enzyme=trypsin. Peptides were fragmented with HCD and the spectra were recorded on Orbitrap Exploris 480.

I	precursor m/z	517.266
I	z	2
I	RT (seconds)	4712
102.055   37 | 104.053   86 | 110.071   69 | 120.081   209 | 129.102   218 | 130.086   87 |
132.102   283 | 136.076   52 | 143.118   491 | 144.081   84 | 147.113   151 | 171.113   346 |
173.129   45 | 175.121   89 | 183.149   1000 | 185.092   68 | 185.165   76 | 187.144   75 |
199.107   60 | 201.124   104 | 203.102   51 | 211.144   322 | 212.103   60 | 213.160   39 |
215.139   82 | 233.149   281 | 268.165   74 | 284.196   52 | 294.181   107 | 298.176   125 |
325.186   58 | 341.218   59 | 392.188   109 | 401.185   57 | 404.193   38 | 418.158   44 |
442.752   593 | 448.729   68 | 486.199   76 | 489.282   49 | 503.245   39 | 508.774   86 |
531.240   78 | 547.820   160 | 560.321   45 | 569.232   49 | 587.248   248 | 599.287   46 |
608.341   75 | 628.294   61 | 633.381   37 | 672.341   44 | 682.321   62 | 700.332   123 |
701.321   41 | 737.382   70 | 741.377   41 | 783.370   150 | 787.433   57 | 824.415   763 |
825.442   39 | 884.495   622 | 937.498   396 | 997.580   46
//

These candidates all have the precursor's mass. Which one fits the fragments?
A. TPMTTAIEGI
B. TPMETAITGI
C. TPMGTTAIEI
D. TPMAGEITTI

Answer D: TPMAGEITTI. Matched fragment ions of the b and y series: 2 for A, 2 for B, 2 for C and 6 for D.

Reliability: 99%
Assigned peaks: 171.113 (a2) | 132.102 (y1) | 233.149 (y2) | 587.248 (b6) | 783.370 (b8-H2O) | 700.332 (b7) | 104.053 (imm M) | 215.139 (y2-H2O) | 682.321 (b7-H2O) | 199.107 (b2) | 401.185 (b4) | 569.232 (b6-H2O) | 672.341 (a7) | 102.055 (imm E)
Probable second peptide in the scan: AVLGLPIPNIKQER/3 at m/z 516.65, with 175.121 (y1) | 284.196 (b3) | 341.218 (b4) | 884.495 (y7) | 997.580 (y8)